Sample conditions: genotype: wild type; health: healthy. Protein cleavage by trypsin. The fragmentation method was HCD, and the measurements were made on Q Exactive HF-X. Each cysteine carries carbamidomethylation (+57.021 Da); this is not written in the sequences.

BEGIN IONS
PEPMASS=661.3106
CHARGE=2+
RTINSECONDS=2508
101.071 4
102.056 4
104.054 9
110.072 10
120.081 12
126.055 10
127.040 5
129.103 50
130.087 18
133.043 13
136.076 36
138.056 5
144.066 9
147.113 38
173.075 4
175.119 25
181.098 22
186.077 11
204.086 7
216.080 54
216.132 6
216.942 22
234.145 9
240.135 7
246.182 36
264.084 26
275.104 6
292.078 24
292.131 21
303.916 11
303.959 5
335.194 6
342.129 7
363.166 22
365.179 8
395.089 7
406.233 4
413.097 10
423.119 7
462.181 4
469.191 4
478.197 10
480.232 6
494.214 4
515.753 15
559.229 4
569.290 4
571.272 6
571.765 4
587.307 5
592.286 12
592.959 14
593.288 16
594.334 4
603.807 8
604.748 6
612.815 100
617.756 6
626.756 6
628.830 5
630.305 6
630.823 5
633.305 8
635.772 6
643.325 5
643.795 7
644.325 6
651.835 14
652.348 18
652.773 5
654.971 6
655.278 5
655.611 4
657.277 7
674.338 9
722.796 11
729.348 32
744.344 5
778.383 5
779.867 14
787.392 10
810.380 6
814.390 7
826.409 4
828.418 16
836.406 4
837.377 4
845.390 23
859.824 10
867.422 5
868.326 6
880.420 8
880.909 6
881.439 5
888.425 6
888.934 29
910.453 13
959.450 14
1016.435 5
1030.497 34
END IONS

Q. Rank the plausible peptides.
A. YQAMVHCGSIR (secure, 99%)

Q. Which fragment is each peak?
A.
| m/z | ion |
|---|---|
| 136.076 | immonium Y |
| 1030.497 | y9 |
| 729.348 | y6 |
| 175.119 | y1 |
| 363.166 | b3 |
| 292.131 | b2 |
| 828.418 | y7 |
| 515.753 | y9(2+) |
| 959.450 | y8 |
| 133.043 | immonium C(cam) |
| 592.286 | y5 |
| 110.072 | immonium H |
| 104.054 | immonium M |
| 365.179 | y6(2+) |
| 275.104 | b2-17 |
| 571.272 | y10-17(2+) |
| 480.232 | y8(2+) |
| 101.071 | immonium Q |
| 494.214 | b4 |

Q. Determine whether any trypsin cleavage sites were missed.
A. Missed cleavages: none.

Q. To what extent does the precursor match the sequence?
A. 0.0 ppm, based on a calculated m/z of 661.3106.